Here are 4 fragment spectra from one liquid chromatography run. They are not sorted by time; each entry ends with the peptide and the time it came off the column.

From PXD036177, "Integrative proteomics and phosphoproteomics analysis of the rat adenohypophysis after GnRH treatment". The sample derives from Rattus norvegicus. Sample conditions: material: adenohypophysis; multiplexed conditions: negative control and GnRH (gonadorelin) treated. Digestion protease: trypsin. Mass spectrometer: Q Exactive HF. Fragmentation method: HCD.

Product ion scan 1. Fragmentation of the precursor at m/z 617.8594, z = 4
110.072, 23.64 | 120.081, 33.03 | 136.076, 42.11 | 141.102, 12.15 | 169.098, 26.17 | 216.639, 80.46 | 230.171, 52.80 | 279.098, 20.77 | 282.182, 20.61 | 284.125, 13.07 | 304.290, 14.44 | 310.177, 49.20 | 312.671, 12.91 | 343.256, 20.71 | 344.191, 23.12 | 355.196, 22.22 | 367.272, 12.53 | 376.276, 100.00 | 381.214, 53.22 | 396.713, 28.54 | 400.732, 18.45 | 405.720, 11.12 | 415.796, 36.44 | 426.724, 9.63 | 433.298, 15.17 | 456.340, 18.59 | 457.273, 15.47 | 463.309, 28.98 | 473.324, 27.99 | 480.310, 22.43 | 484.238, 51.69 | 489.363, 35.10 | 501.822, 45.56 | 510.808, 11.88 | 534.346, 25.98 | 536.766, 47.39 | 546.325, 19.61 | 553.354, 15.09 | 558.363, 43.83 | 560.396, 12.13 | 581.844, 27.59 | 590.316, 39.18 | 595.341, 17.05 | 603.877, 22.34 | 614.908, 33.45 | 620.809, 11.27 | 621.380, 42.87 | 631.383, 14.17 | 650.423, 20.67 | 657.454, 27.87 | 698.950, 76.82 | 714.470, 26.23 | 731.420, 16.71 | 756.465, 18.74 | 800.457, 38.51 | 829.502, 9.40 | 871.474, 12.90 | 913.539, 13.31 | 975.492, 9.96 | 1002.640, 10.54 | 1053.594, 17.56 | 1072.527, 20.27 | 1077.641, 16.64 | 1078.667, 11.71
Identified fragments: 376.276: y1 | 698.950: y9++ | 230.171: whole tag | 536.766: b7++ | 501.822: y5++ | 558.363: y6++ | 415.796: y3++ | 614.908: y7++ | 120.081: F immonium | 396.713: b5-H2O++ | 473.324: y2 | 110.072: H immonium | 480.310: b2 | 355.196: b4++ | 343.256: b1 | 650.423: y8++ | 282.182: int(PAL) | 1072.527: b7 | 756.465: y10++ | 595.341: b3 | 284.125: int(DPA) | 620.809: b9++ | 405.720: b5++ | 1002.640: y5
ID: (tmt)-IHN(deam)NTFDPALIGDK(tmt)PK(tmt), probability 0.90; or (tmt)-IHNN(deam)TFDPALIGDK(tmt)PK(tmt), probability 0.05
Too few site-determining ions to place the modification firmly.
Recorded at 42.3 min

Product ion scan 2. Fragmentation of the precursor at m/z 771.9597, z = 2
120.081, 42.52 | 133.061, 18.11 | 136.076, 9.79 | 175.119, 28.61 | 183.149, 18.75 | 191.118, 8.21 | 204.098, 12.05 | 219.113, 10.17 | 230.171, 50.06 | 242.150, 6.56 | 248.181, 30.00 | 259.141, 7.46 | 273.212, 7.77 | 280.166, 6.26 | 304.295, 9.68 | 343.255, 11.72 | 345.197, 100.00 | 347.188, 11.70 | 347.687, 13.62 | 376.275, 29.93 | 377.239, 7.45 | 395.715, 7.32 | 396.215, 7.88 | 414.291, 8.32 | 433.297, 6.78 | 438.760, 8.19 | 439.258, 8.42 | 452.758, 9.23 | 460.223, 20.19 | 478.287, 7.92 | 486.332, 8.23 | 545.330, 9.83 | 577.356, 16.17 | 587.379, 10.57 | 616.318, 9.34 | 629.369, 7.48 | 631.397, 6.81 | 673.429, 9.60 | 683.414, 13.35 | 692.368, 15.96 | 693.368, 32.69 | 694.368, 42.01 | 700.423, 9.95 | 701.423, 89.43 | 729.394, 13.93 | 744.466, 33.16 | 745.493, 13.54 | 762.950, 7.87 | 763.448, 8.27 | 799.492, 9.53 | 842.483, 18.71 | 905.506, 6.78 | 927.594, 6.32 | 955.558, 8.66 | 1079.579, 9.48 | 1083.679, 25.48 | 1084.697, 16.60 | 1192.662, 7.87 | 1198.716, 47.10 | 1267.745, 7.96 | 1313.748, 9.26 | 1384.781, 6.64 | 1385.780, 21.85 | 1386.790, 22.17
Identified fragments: 345.197: b1 | 701.423: y6 | 230.171: whole tag | 1198.716: y11 | 175.119: y1 | 1083.679: y10 | 460.223: b2 | 842.483: b6 | 729.394: b5 | 683.414: y6-H2O | 616.318: b4 | 955.558: b7 | 763.448: precursor-NH3++ | 1267.745: b10 | 762.950: precursor-H2O++ | 259.141: y2-NH3 | 927.594: y8
ID: (tmt)-N(deam)DGVLLLQALTR, probability 0.99
Recorded at 52.3 min

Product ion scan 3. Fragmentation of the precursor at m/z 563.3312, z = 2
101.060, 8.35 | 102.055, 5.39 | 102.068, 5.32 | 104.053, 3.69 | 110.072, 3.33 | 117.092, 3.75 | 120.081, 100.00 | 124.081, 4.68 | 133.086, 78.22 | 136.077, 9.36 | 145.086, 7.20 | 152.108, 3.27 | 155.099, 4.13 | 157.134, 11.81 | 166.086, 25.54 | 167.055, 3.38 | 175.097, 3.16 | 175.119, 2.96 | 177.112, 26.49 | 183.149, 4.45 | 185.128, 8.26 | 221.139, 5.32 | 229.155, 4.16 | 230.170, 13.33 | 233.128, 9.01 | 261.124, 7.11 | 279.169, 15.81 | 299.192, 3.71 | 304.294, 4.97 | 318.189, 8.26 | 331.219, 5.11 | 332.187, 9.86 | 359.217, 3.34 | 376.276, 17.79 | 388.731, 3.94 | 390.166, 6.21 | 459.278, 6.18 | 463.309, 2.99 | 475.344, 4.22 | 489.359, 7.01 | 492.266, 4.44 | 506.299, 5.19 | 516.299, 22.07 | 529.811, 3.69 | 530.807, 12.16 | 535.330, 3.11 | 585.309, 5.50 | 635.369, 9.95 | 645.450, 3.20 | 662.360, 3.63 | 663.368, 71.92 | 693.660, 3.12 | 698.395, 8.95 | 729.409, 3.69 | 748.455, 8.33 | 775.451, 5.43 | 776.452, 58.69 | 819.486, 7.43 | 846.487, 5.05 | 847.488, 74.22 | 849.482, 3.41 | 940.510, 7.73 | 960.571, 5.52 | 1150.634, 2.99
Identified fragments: 120.081: F immonium | 847.488: b6 | 663.368: b4 | 776.452: b5 | 166.086: y1 | 516.299: b3 | 279.169: y2 | 230.170: whole tag | 157.134: int(LA-CO) | 635.369: a4 | 748.455: a5 | 185.128: int(LA) | 459.278: b2 | 960.571: b7 | 331.219: b1
ID: (tmt)-TQGFLALF, probability 0.99
Recorded at 56.7 min

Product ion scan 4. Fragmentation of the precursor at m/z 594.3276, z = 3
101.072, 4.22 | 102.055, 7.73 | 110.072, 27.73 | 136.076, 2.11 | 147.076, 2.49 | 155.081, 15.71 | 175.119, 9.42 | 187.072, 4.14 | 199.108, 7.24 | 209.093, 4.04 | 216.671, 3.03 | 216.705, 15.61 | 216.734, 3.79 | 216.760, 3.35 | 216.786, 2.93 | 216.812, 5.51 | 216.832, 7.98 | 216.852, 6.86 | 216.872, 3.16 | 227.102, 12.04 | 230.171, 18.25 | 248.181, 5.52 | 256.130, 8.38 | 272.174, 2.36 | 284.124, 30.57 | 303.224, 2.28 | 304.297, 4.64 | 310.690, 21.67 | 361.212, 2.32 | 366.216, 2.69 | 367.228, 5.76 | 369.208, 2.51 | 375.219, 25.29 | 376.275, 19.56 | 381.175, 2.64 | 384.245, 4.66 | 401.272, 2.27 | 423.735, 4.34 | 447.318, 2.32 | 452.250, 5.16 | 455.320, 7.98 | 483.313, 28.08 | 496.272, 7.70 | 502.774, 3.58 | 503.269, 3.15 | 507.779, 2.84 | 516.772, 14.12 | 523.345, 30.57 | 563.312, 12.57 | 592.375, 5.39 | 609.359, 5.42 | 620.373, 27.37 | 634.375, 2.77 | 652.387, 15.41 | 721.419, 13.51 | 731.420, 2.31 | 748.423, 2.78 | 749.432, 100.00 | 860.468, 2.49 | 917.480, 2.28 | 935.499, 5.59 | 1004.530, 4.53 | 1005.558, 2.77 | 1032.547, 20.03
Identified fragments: 749.432: y4 | 284.124: int(EPG) | 523.345: y2 | 483.313: b3 | 110.072: H immonium | 620.373: b4 | 375.219: y4++ | 310.690: b4++ | 1032.547: b8 | 376.275: y1 | 230.171: whole tag | 155.081: int(PG) | 652.387: y3 | 516.772: b8++ | 227.102: int(EP) | 455.320: a3 | 102.055: E immonium | 199.108: int(EP-CO) | 935.499: y6 | 592.375: a4 | 452.250: b7++ | 384.245: b2 | 423.735: b6++ | 187.072: int(GE) | 209.093: int(EP-H2O) | 507.779: y7-H2O++ | 634.375: y3-H2O | 366.216: y4-H2O++ | 381.175: int(PGEP) | 860.468: y5-H2O | 731.420: y4-H2O | 917.480: y6-H2O
ID: (tmt)-PGVHEPGEPEFK(tmt), probability 0.99
Recorded at 27.2 min